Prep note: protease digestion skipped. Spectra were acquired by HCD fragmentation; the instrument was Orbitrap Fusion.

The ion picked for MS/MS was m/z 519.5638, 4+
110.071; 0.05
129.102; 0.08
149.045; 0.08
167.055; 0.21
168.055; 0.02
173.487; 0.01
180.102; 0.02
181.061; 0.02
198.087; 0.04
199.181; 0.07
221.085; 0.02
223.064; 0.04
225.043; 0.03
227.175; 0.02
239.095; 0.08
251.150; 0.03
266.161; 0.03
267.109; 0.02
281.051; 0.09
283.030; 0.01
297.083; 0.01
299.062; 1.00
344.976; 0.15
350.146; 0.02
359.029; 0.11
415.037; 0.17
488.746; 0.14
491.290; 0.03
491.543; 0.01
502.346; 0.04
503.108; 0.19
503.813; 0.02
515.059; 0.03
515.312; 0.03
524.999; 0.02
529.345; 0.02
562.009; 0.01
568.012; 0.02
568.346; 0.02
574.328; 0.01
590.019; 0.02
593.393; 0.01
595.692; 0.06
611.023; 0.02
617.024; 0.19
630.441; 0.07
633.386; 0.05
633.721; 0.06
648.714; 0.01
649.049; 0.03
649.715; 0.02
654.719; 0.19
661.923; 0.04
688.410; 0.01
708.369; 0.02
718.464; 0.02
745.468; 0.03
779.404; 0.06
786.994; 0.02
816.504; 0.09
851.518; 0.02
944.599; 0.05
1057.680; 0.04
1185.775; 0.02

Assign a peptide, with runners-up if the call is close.
ILM(ox)EHIHKLKADKARKK - 0.99

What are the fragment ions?
m/z 502.346: y4
m/z 630.441: y5
m/z 745.468: y6
m/z 816.504: y7
m/z 944.599: y8
m/z 1057.680: y9
m/z 529.345: y9++
m/z 1185.775: y10
m/z 593.393: y10++
m/z 661.923: y11++
m/z 718.464: y12++
m/z 786.994: y13++
m/z 524.999: y13+++
m/z 851.518: y14++
m/z 568.012: y14+++
m/z 617.024: y15+++
m/z 654.719: y16+++
m/z 491.290: y16++++
m/z 227.175: b2
m/z 129.102: y1-H2O
m/z 199.181: a2
m/z 515.059: parent-H2O++++
m/z 110.071: immonium H
m/z 491.543: y16++++ isotope
m/z 515.312: parent-H2O++++ isotope
m/z 568.346: y14+++ isotope